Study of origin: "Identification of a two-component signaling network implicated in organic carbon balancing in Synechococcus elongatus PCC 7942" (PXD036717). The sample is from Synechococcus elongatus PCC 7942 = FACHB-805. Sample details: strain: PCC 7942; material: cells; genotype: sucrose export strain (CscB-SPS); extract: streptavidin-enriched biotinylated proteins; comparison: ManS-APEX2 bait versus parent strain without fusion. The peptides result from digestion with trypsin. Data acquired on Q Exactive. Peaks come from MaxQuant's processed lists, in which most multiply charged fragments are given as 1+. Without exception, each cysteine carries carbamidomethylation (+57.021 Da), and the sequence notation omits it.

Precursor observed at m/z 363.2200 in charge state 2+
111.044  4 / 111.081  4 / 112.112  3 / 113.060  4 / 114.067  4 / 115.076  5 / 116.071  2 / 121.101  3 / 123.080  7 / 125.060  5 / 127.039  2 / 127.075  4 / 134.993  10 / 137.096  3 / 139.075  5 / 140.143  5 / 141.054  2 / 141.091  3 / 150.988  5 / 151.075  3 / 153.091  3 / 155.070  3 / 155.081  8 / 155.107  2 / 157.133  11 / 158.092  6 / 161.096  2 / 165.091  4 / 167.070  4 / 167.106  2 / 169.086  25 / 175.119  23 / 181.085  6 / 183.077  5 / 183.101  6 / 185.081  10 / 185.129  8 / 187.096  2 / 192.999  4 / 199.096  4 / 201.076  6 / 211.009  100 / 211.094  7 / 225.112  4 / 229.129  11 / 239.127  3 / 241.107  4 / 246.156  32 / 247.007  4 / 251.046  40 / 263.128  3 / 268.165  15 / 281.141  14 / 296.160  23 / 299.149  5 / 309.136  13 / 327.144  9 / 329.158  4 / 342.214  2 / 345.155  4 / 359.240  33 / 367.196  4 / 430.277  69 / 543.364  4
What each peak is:
a2 155.081
y1-NH3 158.092
y1 175.119
b2 183.077
y2-NH3 229.129
y2 246.156
a3 268.165
b3 296.160
y3-NH3 342.214
y3 359.240
b4 367.196
y4 430.277
y5 543.364
Best match: [Gln->pyro-Glu]-QAIALAR (secure)
Modifications: cyclisation to pyroglutamate on the N-terminus
Intensity explained: 37%
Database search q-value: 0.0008